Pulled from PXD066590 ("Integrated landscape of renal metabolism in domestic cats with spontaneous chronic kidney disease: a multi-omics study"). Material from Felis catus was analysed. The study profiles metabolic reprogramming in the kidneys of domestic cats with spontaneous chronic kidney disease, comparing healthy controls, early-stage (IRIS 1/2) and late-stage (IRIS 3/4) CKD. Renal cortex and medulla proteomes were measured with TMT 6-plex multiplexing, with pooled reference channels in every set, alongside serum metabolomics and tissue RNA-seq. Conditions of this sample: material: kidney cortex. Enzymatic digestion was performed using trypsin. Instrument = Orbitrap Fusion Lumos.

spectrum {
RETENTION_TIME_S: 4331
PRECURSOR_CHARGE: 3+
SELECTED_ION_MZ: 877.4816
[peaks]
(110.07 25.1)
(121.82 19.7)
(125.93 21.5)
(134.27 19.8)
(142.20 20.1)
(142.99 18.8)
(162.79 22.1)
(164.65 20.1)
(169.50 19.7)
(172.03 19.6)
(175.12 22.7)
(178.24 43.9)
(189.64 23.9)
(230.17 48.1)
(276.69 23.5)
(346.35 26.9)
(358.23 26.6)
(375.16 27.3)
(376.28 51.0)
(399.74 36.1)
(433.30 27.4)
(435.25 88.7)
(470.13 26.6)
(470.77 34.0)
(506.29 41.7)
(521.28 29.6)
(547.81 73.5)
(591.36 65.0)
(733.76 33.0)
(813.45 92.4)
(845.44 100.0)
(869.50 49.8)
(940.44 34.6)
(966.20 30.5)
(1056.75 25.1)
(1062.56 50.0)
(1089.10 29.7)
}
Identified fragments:
- y1 +K[TMT6plex], 376.28
- y4 +GSA, 591.36
- y8, 1062.56
- b6, 869.50
- cleaved tag, 230.17
Interpretation: [TMT6plex]-LAQQQAAATAAATAATNQQGSAK[TMT6plex] [0.60]
Measured neutral mass: 2629.423 Da